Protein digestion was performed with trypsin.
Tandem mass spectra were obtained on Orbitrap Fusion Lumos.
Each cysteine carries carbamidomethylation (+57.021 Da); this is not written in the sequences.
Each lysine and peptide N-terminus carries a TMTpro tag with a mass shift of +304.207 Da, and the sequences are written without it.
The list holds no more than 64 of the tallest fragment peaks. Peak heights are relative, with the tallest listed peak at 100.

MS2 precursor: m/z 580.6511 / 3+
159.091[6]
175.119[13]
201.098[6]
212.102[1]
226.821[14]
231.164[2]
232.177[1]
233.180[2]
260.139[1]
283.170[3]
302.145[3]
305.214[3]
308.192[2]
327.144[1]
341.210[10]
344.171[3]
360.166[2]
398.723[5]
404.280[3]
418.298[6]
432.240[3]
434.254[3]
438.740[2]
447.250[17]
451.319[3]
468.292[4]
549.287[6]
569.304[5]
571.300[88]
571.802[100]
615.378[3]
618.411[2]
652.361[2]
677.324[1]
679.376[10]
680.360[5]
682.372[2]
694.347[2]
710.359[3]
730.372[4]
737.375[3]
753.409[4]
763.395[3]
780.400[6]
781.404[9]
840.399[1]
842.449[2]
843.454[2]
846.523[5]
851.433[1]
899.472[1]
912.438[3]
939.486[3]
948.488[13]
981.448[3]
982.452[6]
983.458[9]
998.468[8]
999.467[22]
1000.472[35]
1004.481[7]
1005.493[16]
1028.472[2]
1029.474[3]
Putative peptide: LM(+15.99)NLPAPNPEAPR
Probability: 0.90
Modified residues: oxidation on M2
Precursor error: -2.6 ppm
Bond coverage: 7 of 12
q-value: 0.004
Peak assignments: 175.119 is y1 | 948.488 is y9 | 679.376 is b3 | 418.298 is b1 | 780.400 is y7 | 569.304 is y5 | 305.214 is intact tag | 615.378 is b3-CH4SO | 851.433 is y8